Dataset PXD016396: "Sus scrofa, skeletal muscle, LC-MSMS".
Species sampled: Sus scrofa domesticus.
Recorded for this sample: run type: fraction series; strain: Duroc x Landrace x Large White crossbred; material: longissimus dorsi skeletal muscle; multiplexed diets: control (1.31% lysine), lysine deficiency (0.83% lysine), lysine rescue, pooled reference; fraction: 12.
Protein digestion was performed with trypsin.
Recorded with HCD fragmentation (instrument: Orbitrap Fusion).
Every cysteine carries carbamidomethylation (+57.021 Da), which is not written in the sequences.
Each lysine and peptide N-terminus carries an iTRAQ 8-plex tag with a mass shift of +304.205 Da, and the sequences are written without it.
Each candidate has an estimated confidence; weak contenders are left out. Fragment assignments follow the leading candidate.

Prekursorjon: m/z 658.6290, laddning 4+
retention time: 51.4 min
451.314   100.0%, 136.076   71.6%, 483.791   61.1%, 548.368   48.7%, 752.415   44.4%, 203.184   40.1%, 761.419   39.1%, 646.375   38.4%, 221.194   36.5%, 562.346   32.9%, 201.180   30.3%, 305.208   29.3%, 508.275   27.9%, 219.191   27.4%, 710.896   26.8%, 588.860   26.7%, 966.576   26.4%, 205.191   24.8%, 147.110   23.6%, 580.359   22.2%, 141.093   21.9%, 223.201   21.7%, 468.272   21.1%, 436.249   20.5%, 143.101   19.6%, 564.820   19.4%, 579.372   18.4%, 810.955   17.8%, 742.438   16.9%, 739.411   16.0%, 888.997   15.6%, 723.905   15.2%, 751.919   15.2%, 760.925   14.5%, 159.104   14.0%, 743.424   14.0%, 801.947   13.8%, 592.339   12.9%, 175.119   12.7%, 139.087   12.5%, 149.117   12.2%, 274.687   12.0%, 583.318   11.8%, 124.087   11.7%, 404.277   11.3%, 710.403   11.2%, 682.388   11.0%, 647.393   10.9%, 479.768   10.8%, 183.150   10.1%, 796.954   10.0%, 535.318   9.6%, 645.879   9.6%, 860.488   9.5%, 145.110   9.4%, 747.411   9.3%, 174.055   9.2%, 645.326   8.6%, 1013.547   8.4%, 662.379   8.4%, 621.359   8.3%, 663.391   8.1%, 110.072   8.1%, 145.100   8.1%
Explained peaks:
ion	m/z
y1 +K	451.314
y2 +Q	579.372
y3 +Y	742.438
b3 +NKD	966.576
b3²⁺	483.791
b5²⁺ +PL	588.860
b6²⁺ +N[Deamidated]	646.375
b7²⁺ +E	710.896
b8²⁺ +T	761.419
b9²⁺ +V	810.955
b10²⁺ +V	860.488
b11²⁺ +G	888.997
y2-NH3	562.346
y9-NH3²⁺	662.379
b8-H2O²⁺	752.415
b9-H2O²⁺	801.947
Y immonium	136.076
Best candidate: NKDPLN[Deamidated]ETVVGLYQK
Chance of being right: 0.95
Modified residues: deamidation on N6; Formula: C97[13C]21H195N28[15N]3O35; Precursor error: -6.8 ppm; Backbone bonds with an ion: 11 of 14; Residues whose order the peaks leave open: N1-D3, P4-L5